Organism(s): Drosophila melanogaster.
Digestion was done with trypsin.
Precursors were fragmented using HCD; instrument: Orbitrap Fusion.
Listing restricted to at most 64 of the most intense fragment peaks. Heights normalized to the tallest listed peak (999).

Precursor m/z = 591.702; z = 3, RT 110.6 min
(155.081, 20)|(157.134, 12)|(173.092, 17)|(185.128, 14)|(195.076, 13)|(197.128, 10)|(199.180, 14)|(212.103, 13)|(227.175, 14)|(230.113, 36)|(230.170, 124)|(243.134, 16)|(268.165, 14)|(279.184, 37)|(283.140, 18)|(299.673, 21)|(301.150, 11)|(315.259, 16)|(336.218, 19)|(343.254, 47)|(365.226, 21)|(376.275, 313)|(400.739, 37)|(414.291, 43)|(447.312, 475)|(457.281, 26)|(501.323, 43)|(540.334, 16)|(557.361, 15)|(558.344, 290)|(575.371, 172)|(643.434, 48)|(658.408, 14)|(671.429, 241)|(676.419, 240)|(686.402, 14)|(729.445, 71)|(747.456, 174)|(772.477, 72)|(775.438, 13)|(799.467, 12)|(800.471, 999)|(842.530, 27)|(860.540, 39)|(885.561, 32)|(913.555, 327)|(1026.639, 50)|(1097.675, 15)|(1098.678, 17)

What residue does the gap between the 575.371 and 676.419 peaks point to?
gap=101.048; residue=threonine (T); residue mass=101.048

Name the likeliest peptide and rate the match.
[+229.1629]-LASGLEILATQAK[+229.1629] (very high, 99%)

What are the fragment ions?
b(6) = 800.47; y(2) = 447.31; b(7) = 913.56; y(1) = 376.28; b(4) = 558.34; b(5) = 671.43; y(4) = 676.42; y(5) = 747.46; y(3) = 575.37; whole tag = 230.17; a(6) = 772.48; y(5)-H2O = 729.45; b(8) = 1026.64; a(5) = 643.43; b(1) = 343.25; b(3) = 501.32; b(2) = 414.29; y(6) = 860.54; TQ internal = 230.11; a(7) = 885.56; y(6)-H2O = 842.53; y(5)-H2O++ = 365.23; AT-H2O internal = 155.08; ATQ-H2O internal = 283.14; AT internal = 173.09; b(9) isotope = 1098.68; LE internal = 243.13; a(1) = 315.26; b(4)-H2O = 540.33; y(3)-H2O = 557.36; b(9) = 1097.68; LA internal = 185.13; IL internal = 227.18; y(4)-H2O = 658.41; IL-CO internal = 199.18; TQ-H2O internal = 212.10; LA-CO internal = 157.13; ATQ internal = 301.15

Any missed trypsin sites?
None.